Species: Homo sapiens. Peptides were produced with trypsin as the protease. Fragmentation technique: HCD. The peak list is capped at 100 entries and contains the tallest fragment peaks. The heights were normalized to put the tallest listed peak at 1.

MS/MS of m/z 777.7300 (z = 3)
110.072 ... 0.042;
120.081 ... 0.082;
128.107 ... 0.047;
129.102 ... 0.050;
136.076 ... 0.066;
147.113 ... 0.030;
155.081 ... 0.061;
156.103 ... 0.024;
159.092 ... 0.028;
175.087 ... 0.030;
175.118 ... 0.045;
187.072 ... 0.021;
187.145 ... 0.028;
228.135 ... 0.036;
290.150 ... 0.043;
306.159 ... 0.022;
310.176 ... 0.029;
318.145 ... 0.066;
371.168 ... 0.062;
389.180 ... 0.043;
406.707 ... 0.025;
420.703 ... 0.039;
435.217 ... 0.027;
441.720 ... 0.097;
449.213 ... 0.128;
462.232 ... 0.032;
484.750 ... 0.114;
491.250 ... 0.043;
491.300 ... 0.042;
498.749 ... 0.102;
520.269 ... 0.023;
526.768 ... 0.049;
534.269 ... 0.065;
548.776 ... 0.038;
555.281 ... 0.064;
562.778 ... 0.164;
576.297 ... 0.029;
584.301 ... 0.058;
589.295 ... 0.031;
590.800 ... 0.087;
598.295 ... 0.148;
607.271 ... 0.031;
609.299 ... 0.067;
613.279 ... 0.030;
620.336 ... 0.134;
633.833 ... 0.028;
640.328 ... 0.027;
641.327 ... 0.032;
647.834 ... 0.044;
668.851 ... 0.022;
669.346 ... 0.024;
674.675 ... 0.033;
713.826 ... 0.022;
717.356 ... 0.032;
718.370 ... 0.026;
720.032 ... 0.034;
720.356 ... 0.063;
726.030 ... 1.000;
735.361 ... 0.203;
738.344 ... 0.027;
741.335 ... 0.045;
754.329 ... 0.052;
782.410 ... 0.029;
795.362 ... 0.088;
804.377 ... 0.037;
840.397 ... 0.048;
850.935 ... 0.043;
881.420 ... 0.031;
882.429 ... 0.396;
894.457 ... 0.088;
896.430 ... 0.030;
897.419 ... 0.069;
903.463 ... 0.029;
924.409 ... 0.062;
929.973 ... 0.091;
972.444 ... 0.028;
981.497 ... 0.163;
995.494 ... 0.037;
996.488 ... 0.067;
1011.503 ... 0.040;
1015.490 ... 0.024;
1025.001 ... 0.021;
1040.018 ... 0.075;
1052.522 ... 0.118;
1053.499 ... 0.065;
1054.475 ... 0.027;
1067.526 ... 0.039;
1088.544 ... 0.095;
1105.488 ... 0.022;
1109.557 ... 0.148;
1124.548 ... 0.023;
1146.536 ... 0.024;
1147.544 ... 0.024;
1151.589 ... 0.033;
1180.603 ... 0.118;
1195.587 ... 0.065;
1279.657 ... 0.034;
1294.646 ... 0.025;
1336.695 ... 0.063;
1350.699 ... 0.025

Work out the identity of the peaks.
147.113 (y1 +K); 491.300 (y4 +STR); 620.336 (y5 +E); 735.361 (y6 +D); 882.429 (y7 +F); 441.720 (y7^2+); 981.497 (y8 +V); 491.250 (y8^2+); 1109.557 (y10 +GA); 555.281 (y10^2+); 1180.603 (y11 +A); 590.800 (y11^2+); 1336.695 (y13 +GV); 668.851 (y13^2+); 718.370 (y14^2+ +V); 782.410 (y15^2+ +Q); 850.935 (y16^2+ +H); 894.457 (y17^2+ +S); 929.973 (y18^2+ +A); 1011.503 (y19^2+ +Y); 674.675 (y19^3+); 1040.018 (y20^2+ +G); 1088.544 (y21^2+ +P); 726.030 (y21^3+); 156.103 (b1 +[Acetyl]-L); 310.176 (b3 +PG); 896.430 (b8); 995.494 (b9 +V); 1052.522 (b10 +G); 526.768 (b10^2+); 1151.589 (b11 +V); 576.297 (b11^2+); 1279.657 (b13 +AG); 640.328 (b13^2+); 1350.699 (b14 +A); 129.102 (y1-H2O); 717.356 (y6-H2O); 128.107 (a1); 155.081 (int PG); 228.135 (int QV); 318.145 (int PGY); 389.180 (int PGYA); 110.072 (imm H); 120.081 (imm F); 136.076 (imm Y)

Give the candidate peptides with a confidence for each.
1. [Acetyl]-LPGYASHQVGVAGAVFDESTRK (very strong, 99%)